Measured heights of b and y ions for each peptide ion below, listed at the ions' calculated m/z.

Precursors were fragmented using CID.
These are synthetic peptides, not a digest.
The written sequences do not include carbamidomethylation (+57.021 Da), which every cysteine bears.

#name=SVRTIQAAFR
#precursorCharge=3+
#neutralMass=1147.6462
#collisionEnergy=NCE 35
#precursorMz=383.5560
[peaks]
MZ 161.597; intensity 1; ion y2++
MZ 172.108; intensity 1; ion b3++
MZ 175.119; intensity 3; ion y1
MZ 187.108; intensity 15; ion b2
MZ 197.116; intensity 2; ion y3++
MZ 222.632; intensity 1; ion b4++
MZ 232.634; intensity 6; ion y4++
MZ 279.174; intensity 17; ion b5++
MZ 296.664; intensity 23; ion y5++
MZ 322.187; intensity 21; ion y2
MZ 343.203; intensity 66; ion b6++
MZ 343.209; intensity 66; ion b3
MZ 353.206; intensity 2; ion y6++
MZ 378.722; intensity 1; ion b7++
MZ 393.224; intensity 30; ion y3
MZ 403.730; intensity 1; ion y7++
MZ 414.240; intensity 9; ion b8++
MZ 444.257; intensity 4; ion b4
MZ 464.262; intensity 100; ion y4
MZ 481.780; intensity 64; ion y8++
MZ 487.775; intensity 1; ion b9++
MZ 531.314; intensity 1; ion y9++
MZ 557.341; intensity 28; ion b5
MZ 592.320; intensity 24; ion y5
MZ 685.399; intensity 6; ion b6
MZ 705.404; intensity 1; ion y6
MZ 756.436; intensity 1; ion b7
MZ 806.452; intensity 1; ion y7
MZ 827.473; intensity 1; ion b8

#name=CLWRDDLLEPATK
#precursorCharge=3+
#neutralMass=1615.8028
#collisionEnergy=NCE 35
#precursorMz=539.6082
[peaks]
MZ 160.102; intensity 1; ion y3++
MZ 208.629; intensity 1; ion y4++
MZ 248.160; intensity 3; ion y2
MZ 273.150; intensity 1; ion y5++
MZ 274.122; intensity 8; ion b2
MZ 308.655; intensity 3; ion b4++
MZ 319.198; intensity 3; ion y3
MZ 329.692; intensity 6; ion y6++
MZ 366.168; intensity 3; ion b5++
MZ 386.234; intensity 5; ion y7++
MZ 416.250; intensity 39; ion y4
MZ 423.682; intensity 24; ion b6++
MZ 443.748; intensity 5; ion y8++
MZ 460.201; intensity 5; ion b3
MZ 480.224; intensity 25; ion b7++
MZ 501.261; intensity 7; ion y9++
MZ 545.293; intensity 9; ion y5
MZ 579.312; intensity 9; ion y10++
MZ 601.287; intensity 12; ion b9++
MZ 616.302; intensity 2; ion b4
MZ 658.377; intensity 45; ion y6
MZ 672.351; intensity 100; ion y11++
MZ 685.332; intensity 2; ion b11++
MZ 728.893; intensity 3; ion y12++
MZ 731.329; intensity 2; ion b5
MZ 735.856; intensity 5; ion b12++
MZ 771.461; intensity 8; ion y7
MZ 846.356; intensity 15; ion b6
MZ 886.488; intensity 2; ion y8
MZ 959.440; intensity 20; ion b7
MZ 1001.515; intensity 1; ion y9
MZ 1072.524; intensity 3; ion b8
MZ 1201.567; intensity 1; ion b9

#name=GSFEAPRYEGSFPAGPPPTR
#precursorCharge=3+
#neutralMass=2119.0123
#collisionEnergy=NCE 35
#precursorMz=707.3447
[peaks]
MZ 276.167; intensity 1; ion y2
MZ 284.166; intensity 9; ion y5++
MZ 292.129; intensity 1; ion b3
MZ 348.195; intensity 1; ion y7++
MZ 373.185; intensity 5; ion b7++
MZ 373.219; intensity 5; ion y3
MZ 396.722; intensity 100; ion y8++
MZ 421.172; intensity 3; ion b4
MZ 470.256; intensity 21; ion y9++
MZ 470.272; intensity 21; ion y4
MZ 492.209; intensity 7; ion b5
MZ 513.772; intensity 3; ion y10++
MZ 519.238; intensity 3; ion b9++
MZ 542.283; intensity 5; ion y11++
MZ 547.749; intensity 3; ion b10++
MZ 567.325; intensity 60; ion y5
MZ 589.262; intensity 6; ion b6
MZ 591.265; intensity 4; ion b11++
MZ 606.804; intensity 4; ion y12++
MZ 624.346; intensity 45; ion y6
MZ 664.799; intensity 71; ion b12++
MZ 688.336; intensity 8; ion y13++
MZ 695.383; intensity 63; ion y7
MZ 713.325; intensity 2; ion b13++
MZ 745.363; intensity 3; ion b7
MZ 748.844; intensity 23; ion b14++
MZ 766.386; intensity 3; ion y14++
MZ 777.355; intensity 84; ion b15++
MZ 792.436; intensity 74; ion y8
MZ 814.913; intensity 33; ion y15++
MZ 825.881; intensity 5; ion b16++
MZ 850.431; intensity 16; ion y16++
MZ 874.407; intensity 3; ion b17++
MZ 908.426; intensity 2; ion b8
MZ 914.952; intensity 21; ion y17++
MZ 922.934; intensity 11; ion b18++
MZ 939.505; intensity 20; ion y9
MZ 973.458; intensity 7; ion b19++
MZ 988.487; intensity 5; ion y18++
MZ 1026.537; intensity 1; ion y10
MZ 1032.003; intensity 3; ion y19++
MZ 1037.469; intensity 5; ion b9
MZ 1083.558; intensity 2; ion y11
MZ 1094.490; intensity 2; ion b10
MZ 1181.522; intensity 7; ion b11
MZ 1212.601; intensity 1; ion y12
MZ 1328.591; intensity 35; ion b12
MZ 1496.680; intensity 1; ion b14
MZ 1553.702; intensity 6; ion b15

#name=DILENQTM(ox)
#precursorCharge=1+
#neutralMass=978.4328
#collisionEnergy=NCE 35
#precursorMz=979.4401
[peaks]
MZ 342.202; intensity 3; ion b3
MZ 395.159; intensity 11; ion y3
MZ 471.245; intensity 9; ion b4
MZ 509.202; intensity 47; ion y4
MZ 585.288; intensity 13; ion b5
MZ 638.245; intensity 27; ion y5
MZ 713.346; intensity 83; ion b6
MZ 751.329; intensity 83; ion y6
MZ 814.394; intensity 100; ion b7
MZ 864.413; intensity 6; ion y7

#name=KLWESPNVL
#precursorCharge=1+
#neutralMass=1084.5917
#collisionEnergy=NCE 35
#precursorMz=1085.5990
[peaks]
MZ 345.213; intensity 1; ion y3
MZ 428.266; intensity 3; ion b3
MZ 442.266; intensity 10; ion y4
MZ 529.298; intensity 10; ion y5
MZ 557.308; intensity 8; ion b4
MZ 644.340; intensity 34; ion b5
MZ 658.341; intensity 2; ion y6
MZ 741.393; intensity 3; ion b6
MZ 844.420; intensity 8; ion y7
MZ 855.436; intensity 8; ion b7
MZ 954.504; intensity 100; ion b8
MZ 957.504; intensity 7; ion y8

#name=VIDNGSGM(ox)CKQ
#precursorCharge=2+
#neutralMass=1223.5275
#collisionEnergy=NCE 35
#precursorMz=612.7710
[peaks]
MZ 213.160; intensity 26; ion b2
MZ 275.171; intensity 4; ion y2
MZ 320.133; intensity 1; ion y5++
MZ 328.187; intensity 19; ion b3
MZ 363.649; intensity 1; ion y6++
MZ 392.160; intensity 3; ion y7++
MZ 435.202; intensity 23; ion y3
MZ 442.230; intensity 7; ion b4
MZ 449.181; intensity 4; ion y8++
MZ 499.251; intensity 10; ion b5
MZ 506.695; intensity 84; ion y9++
MZ 539.736; intensity 13; ion b10++
MZ 582.237; intensity 9; ion y4
MZ 586.283; intensity 13; ion b6
MZ 639.259; intensity 21; ion y5
MZ 643.305; intensity 1; ion b7
MZ 726.291; intensity 16; ion y6
MZ 783.312; intensity 31; ion y7
MZ 790.340; intensity 8; ion b8
MZ 897.355; intensity 32; ion y8
MZ 950.371; intensity 5; ion b9
MZ 1012.382; intensity 100; ion y9
MZ 1078.466; intensity 34; ion b10

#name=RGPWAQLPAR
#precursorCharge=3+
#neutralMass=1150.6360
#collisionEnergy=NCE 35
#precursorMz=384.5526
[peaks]
MZ 156.095; intensity 1; ion b3++
MZ 172.108; intensity 12; ion y3++
MZ 175.119; intensity 2; ion y1
MZ 214.130; intensity 1; ion b2
MZ 228.650; intensity 10; ion y4++
MZ 246.156; intensity 2; ion y2
MZ 249.135; intensity 25; ion b4++
MZ 284.653; intensity 20; ion b5++
MZ 292.679; intensity 18; ion y5++
MZ 311.183; intensity 2; ion b3
MZ 328.198; intensity 7; ion y6++
MZ 343.209; intensity 85; ion y3
MZ 348.682; intensity 49; ion b6++
MZ 405.224; intensity 100; ion b7++
MZ 421.238; intensity 1; ion y7++
MZ 453.751; intensity 11; ion b8++
MZ 456.293; intensity 38; ion y4
MZ 469.764; intensity 7; ion y8++
MZ 489.269; intensity 2; ion b9++
MZ 497.262; intensity 10; ion b4
MZ 498.275; intensity 5; ion y9++
MZ 568.299; intensity 17; ion b5
MZ 584.352; intensity 13; ion y5
MZ 655.389; intensity 1; ion y6
MZ 696.358; intensity 22; ion b6
MZ 809.442; intensity 4; ion b7
MZ 906.494; intensity 1; ion b8

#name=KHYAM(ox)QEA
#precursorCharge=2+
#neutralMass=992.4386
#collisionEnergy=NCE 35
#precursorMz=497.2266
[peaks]
MZ 219.098; intensity 2; ion y2
MZ 266.161; intensity 8; ion b2
MZ 347.156; intensity 10; ion y3
MZ 388.181; intensity 11; ion b6++
MZ 429.224; intensity 23; ion b3
MZ 433.179; intensity 2; ion y7++
MZ 452.703; intensity 100; ion b7++
MZ 565.229; intensity 7; ion y5
MZ 647.297; intensity 17; ion b5
MZ 728.292; intensity 9; ion y6
MZ 775.356; intensity 9; ion b6
MZ 865.351; intensity 11; ion y7